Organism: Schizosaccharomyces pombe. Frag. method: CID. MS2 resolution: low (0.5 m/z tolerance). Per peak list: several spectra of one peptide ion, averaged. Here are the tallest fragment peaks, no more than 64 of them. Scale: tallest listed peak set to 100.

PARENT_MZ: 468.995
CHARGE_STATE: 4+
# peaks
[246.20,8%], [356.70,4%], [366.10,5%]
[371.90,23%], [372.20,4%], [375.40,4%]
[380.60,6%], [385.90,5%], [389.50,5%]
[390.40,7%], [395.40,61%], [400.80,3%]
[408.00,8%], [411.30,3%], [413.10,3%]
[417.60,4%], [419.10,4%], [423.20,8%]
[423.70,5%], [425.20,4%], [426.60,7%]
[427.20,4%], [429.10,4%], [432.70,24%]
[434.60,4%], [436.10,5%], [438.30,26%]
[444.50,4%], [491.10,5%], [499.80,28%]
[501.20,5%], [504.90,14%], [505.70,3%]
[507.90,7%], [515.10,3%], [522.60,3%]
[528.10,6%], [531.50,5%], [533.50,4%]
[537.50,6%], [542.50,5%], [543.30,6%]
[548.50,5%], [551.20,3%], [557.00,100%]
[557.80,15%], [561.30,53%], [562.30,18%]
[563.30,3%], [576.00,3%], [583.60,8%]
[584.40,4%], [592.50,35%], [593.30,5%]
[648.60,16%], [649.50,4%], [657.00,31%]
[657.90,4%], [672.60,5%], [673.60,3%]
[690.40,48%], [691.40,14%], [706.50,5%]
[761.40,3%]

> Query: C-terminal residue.
The residue is lysine (K).

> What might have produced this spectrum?
LRAYHAASQNAEVTDVK (prob. 99%)

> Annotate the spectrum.
| m/z | ion |
|---|---|
| 246.20 | y2+ |
| 561.30 | y5+ |
| 690.40 | y6+ |
| 761.40 | y7+ |
| 438.30 | y8++ |
| 499.80 | b9++ |
| 557.00 | b10++ |
| 371.90 | b10+++ |
| 592.50 | b11++ |
| 395.40 | b11+++ |
| 657.00 | b12++ |
| 562.30 | y5+ isotope |
| 691.40 | y6+ isotope |

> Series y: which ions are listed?
y2, y5, y6, y7 and y8.

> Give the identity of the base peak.
The ion b10++ accounts for m/z 557.00: the first 10 residues (LRAYHAASQN), charge 2+.